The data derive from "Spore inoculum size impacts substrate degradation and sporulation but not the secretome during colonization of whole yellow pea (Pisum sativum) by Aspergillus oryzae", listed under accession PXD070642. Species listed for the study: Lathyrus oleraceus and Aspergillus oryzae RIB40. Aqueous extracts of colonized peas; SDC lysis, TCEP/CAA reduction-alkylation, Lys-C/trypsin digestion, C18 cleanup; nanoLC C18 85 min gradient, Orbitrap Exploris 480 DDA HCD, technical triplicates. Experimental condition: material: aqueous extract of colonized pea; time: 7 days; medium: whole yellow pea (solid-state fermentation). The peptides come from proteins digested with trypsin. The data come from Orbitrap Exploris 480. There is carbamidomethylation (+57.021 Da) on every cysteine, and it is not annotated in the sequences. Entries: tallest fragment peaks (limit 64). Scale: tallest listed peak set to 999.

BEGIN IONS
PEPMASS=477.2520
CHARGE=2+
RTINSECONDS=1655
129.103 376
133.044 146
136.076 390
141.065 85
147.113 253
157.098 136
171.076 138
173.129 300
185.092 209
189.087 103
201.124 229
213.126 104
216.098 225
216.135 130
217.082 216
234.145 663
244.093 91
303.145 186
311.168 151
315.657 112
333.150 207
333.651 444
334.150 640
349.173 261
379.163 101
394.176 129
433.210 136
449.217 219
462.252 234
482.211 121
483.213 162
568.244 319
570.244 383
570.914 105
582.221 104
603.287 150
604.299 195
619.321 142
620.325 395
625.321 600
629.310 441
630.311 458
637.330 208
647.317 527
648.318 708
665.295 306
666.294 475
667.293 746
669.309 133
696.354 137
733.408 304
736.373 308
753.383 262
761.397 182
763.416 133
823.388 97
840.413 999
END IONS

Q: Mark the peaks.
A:
147.113  y1
234.145  y2
349.173  y3
462.252  y4
625.321  y5
753.383  y6
840.413  y7
201.124  b2
129.103  y1-H2O
216.135  y2-H2O
823.388  y7-NH3
311.168  b3-H2O
173.129  a2
379.163  internal SQY
136.076  imm(Y)

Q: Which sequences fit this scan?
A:
1. ISQYLDSK (prob. 0.99)

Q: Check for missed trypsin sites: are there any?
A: None were missed.